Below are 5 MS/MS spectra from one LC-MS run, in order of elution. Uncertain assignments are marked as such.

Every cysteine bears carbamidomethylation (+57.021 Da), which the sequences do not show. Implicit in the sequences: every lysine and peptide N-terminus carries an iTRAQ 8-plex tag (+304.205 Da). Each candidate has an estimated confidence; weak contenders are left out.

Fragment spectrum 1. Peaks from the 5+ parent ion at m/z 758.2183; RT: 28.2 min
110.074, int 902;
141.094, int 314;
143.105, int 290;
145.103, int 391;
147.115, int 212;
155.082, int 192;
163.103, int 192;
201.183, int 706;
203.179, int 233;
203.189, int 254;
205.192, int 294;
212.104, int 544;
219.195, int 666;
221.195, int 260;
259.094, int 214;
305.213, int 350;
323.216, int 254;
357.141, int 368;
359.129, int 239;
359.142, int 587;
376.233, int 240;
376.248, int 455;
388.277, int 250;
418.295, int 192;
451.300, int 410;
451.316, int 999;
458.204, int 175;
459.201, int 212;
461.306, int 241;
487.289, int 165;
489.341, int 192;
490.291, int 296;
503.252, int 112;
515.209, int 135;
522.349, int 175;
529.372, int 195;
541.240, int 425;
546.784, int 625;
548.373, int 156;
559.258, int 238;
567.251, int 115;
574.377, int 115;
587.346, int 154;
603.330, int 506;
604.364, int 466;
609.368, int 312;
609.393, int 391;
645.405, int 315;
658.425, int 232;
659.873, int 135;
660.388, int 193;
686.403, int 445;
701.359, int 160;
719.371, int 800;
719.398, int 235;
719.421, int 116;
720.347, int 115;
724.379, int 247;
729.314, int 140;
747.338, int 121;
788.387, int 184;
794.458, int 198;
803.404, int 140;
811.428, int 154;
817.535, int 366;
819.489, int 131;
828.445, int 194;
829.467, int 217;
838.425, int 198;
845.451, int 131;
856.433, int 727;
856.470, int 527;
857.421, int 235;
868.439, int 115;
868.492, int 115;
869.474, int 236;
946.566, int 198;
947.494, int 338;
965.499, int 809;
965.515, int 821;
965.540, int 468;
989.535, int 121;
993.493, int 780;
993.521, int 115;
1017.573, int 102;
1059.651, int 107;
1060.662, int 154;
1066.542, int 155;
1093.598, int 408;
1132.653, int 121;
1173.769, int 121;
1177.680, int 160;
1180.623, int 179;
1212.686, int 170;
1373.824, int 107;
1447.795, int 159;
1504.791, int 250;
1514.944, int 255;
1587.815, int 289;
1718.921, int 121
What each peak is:
mz,ion
110.074,imm H
305.213,whole tag
357.141,PGSD internal
376.248,b1
451.316,y1
458.204,PNM(ox)V internal
489.341,b2
515.209,PGSDSA internal
522.349,y2
546.784,b7++
603.330,b8++
604.364,b3
609.393,y3
659.873,b9++
719.398,b4
724.379,b10++
811.428,y5
828.445,a5
838.425,b5-H2O
856.433,b5
947.494,y7-H2O
965.499,a6
965.515,y7
993.493,b6
1066.542,y8
1132.653,b15++
1447.795,b10
1504.791,b11
1587.815,b12-H2O
1718.921,b13
Peptide matches:
1. ALN(deam)DHHVLLEGTLLKPNM(ox)VTPGSDSAK 85%
2. ALN(deam)DHHVLLEGTLLKP(ox)NMVTPGSDSAK 10%
The peaks do not settle the modification site.
Formula: C145[13C]21H276N43[15N]3O51S; Backbone bonds with an ion: 19 of 26

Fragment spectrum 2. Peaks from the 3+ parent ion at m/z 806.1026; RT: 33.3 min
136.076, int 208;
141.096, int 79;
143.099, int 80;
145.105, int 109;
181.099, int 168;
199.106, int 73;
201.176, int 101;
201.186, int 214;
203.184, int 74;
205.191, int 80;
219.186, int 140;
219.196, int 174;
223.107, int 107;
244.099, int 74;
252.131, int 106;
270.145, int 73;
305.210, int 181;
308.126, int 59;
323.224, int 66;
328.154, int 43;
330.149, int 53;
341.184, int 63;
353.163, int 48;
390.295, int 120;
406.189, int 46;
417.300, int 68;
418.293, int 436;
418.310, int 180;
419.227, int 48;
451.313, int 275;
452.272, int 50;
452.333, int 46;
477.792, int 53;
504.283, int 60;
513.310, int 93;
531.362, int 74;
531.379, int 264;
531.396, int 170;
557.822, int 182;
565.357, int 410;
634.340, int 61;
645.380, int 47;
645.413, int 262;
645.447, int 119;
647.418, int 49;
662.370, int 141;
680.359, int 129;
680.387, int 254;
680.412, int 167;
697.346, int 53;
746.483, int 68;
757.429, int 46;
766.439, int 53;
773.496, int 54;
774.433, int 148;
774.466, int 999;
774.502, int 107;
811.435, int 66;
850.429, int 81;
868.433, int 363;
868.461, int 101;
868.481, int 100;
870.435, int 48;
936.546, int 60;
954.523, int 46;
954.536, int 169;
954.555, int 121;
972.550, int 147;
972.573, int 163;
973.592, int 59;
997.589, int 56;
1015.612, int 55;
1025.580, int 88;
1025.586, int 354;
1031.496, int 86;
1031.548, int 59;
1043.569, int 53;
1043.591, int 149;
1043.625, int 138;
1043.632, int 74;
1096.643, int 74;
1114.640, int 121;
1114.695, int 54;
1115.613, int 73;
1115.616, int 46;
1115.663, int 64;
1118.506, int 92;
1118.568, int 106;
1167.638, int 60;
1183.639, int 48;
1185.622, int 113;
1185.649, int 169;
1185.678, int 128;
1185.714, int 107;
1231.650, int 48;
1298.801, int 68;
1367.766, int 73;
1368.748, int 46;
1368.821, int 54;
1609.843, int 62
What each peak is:
mz,ion
136.076,imm Y
199.106,PT internal
270.145,PTA internal
305.210,whole tag
308.126,SYG internal
341.184,PTAA internal
390.295,a1
418.293,b1
451.313,y1
531.379,b2
565.357,y2
645.413,b3
680.387,y3
757.429,b4-NH3
774.466,b4
811.435,y4
868.461,y5
954.555,b6-H2O
972.573,b6
1015.612,a7
1025.586,b7-H2O
1031.496,y6
1043.591,b7
1096.643,b8-H2O
1114.640,b8
1118.568,y7
1185.678,b9
1231.650,y8
1367.766,b11-H2O
1368.748,b11-NH3
Peptide matches:
1. IINEPTAAALSYGMN(deam)NK 98%
Formula: C92[13C]14H174N26[15N]2O33S; Backbone bonds with an ion: 15 of 16

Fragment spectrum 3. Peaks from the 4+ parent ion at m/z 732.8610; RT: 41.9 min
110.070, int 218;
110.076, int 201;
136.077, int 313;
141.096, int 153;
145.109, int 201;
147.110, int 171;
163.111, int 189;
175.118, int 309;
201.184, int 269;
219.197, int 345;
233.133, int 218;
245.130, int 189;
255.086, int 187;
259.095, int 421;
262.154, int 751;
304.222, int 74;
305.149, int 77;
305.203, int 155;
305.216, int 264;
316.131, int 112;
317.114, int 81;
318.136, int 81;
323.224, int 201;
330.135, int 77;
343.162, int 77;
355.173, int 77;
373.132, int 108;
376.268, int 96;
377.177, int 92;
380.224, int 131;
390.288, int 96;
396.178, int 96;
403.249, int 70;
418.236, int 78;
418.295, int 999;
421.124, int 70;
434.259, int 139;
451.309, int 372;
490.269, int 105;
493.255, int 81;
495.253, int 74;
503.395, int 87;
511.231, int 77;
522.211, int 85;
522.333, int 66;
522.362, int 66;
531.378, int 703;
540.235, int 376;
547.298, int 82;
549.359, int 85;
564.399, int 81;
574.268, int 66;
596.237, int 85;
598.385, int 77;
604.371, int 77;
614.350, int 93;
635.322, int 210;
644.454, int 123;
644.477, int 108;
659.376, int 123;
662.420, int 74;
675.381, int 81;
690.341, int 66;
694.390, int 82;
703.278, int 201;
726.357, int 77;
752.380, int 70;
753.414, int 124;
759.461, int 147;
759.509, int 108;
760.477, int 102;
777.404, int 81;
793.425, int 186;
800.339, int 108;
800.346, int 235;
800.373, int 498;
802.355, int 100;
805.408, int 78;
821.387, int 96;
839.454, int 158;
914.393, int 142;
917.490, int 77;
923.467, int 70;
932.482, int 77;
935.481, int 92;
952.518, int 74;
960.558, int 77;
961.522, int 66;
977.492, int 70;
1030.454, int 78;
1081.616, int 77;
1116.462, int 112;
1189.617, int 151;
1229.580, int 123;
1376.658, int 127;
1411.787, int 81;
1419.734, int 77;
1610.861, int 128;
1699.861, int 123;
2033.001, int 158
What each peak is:
mz,ion
110.070,imm H
136.077,imm Y
175.118,y1
262.154,y2
377.177,y3
418.295,b1
503.395,a2
511.231,PEHF internal
531.378,b2
540.235,y4
644.454,b3
800.346,y6
914.393,y7
960.558,b6
1189.617,b8
1229.580,y10
1376.658,y11
1699.861,b12
Peptide matches:
1. IIIDSNNN(deam)PEHFLTTNPYYDSR 40%
2. IIIDSNN(deam)NPEHFLTTNPYYDSR 40%
3. IIIDSNNNPEHFLTTNPYYDSR as its M+1 isotope 10%
4. IIIDSN(deam)NNPEHFLTTNPYYDSR 5%

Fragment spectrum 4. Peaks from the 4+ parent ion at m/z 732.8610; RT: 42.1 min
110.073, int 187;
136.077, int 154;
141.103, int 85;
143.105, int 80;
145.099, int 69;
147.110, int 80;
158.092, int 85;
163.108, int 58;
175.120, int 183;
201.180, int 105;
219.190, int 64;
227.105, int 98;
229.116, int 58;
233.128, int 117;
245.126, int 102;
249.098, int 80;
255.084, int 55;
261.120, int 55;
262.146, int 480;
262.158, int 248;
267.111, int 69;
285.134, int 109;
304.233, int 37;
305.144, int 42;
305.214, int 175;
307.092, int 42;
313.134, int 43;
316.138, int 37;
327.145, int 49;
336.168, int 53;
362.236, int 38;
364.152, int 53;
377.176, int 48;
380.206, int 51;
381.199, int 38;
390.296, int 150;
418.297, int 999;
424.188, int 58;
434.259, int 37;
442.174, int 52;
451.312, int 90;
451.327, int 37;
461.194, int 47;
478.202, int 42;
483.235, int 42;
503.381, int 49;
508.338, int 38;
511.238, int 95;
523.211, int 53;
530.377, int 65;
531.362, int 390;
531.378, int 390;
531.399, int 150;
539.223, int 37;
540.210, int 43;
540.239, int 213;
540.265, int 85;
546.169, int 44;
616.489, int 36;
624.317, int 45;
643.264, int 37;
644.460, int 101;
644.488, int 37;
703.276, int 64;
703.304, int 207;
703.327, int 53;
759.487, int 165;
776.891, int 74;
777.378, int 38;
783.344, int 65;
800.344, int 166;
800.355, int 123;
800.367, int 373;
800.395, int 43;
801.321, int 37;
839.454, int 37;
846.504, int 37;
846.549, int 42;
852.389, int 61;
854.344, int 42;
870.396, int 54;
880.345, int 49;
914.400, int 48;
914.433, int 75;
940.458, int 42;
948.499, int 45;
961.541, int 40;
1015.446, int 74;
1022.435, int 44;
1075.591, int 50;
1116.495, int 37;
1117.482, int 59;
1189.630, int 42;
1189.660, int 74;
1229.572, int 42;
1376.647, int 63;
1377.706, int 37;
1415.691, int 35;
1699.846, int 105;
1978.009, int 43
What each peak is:
mz,ion
110.073,imm H
136.077,imm Y
158.092,y1-NH3
175.120,y1
229.116,ID internal
233.128,PY-CO internal
245.126,y2-NH3
261.120,PY internal
262.146,y2
285.134,HF internal
305.214,whole tag
377.176,y3
390.296,a1
418.297,b1
424.188,PYY internal
478.202,NPEH internal
503.381,a2
523.211,y4-NH3
531.378,b2
540.239,y4
644.460,b3
703.304,y5
759.487,b4
776.891,b11++
800.355,y6
870.396,y14++
914.400,y7
948.499,b14-H2O++
961.541,b6
1015.446,y8
1075.591,b7
1116.495,y9
1189.630,b8
1229.572,y10
1376.647,y11
1699.846,b12
Peptide matches:
1. IIIDSN(deam)NNPEHFLTTNPYYDSR 75%
2. IIIDSNN(deam)NPEHFLTTNPYYDSR 20%
The peaks do not settle the modification site.

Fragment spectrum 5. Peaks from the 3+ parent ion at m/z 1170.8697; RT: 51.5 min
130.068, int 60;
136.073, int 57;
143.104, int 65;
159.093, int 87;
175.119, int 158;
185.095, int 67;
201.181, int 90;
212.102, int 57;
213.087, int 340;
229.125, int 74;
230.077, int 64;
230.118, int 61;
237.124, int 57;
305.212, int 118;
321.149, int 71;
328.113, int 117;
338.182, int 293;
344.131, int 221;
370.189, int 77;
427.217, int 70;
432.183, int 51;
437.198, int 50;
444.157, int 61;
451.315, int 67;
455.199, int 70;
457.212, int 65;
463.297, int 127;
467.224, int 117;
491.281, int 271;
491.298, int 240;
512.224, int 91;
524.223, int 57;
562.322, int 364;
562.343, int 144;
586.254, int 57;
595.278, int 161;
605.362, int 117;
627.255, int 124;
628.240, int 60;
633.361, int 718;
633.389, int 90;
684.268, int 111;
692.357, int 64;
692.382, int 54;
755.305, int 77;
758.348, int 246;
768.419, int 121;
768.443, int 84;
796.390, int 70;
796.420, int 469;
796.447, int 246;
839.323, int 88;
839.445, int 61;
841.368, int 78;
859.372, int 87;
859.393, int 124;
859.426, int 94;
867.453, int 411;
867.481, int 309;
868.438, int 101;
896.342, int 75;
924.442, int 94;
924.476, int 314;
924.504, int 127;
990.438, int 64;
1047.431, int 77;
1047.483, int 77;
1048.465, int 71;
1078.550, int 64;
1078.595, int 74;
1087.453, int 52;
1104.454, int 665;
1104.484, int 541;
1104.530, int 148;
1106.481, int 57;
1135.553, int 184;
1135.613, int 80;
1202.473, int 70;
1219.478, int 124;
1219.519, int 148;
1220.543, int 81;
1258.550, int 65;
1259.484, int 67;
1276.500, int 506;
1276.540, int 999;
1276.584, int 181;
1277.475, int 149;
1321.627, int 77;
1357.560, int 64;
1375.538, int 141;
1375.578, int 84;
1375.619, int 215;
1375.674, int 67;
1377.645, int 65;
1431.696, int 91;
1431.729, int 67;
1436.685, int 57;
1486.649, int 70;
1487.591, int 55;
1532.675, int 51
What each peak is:
mz,ion
136.073,imm Y
159.093,imm W
175.119,y1
212.102,GPG internal
213.087,DP internal
230.077,ND internal
305.212,whole tag
328.113,DPD internal
338.182,y2
457.212,PDML internal
463.297,a1
467.224,y3
491.298,b1
512.224,PGGWN internal
524.223,y8++
562.322,b2
586.254,PDMLE internal
595.278,y4
605.362,a3
627.255,PGGWND internal
633.361,b3
758.348,y5
796.420,b4
841.368,y6-H2O
859.393,y6
867.453,b5
924.476,b6
990.438,y7
1078.550,b8
1087.453,y9-NH3
1104.484,y9
1202.473,y10-NH3
1219.519,y10
1259.484,y11-NH3
1276.540,y11
1357.560,y12-H2O
1375.578,y12
1486.649,y13-H2O
1487.591,y13-NH3
Peptide matches:
1. WAAYAGPGGWNDPDMLEVGN(deam)GGMTYQEYR 90%
Formula: C149[13C]7H220N39[15N]O49S2; Backbone bonds with an ion: 19 of 28

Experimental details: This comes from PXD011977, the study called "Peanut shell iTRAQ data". Sample from Arachis hypogaea. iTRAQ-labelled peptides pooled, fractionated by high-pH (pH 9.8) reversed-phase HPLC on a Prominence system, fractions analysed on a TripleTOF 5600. The sample: run type: fraction series; material: shell; extract: high-pH reversed-phase peptide fraction; itraq channels: mixed treatment conditions. Proteins were subjected to digestion with trypsin. Instrument | TripleTOF 5600.